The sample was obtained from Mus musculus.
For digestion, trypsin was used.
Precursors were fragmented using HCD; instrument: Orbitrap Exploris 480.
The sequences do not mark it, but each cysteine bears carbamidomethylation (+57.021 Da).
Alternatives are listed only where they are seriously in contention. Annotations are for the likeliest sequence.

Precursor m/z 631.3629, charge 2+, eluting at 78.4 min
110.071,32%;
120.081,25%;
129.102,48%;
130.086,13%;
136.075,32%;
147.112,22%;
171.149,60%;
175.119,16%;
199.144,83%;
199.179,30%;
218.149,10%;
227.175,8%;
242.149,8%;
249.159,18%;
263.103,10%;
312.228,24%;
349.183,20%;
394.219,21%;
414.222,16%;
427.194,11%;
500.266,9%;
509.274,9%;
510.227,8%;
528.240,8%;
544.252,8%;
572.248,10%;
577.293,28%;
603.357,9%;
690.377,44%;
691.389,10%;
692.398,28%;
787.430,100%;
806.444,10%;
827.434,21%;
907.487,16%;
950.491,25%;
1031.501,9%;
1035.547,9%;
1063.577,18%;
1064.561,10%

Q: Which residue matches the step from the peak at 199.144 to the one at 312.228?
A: With a residue mass of 113.084, leucine or isoleucine (L/I) matches the gap of 113.084.

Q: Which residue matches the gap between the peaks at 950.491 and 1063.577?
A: The peaks are 113.086 apart, matching leucine or isoleucine (L/I) with residue mass 113.084.

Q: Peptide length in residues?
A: 11 amino acid residues.

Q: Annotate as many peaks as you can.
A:
- y7, 787.430
- b2, 199.144
- a2, 171.149
- y1-18, 129.102
- y6, 690.377
- imm(Y), 136.075
- y8, 950.491
- b3, 312.228
- y1, 147.112
- y7^2+, 394.219
- y9, 1063.577
- y1-17, 130.086
- int PSNQ, 427.194
- int PSNQT, 528.240

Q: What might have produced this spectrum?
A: VVLYPSNQTLK - almost certain

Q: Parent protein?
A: Probable tRNA(His) guanylyltransferase (Thg1l, Q9CY52), residues 160 to 170.

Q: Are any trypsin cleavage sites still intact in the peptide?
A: No missed sites.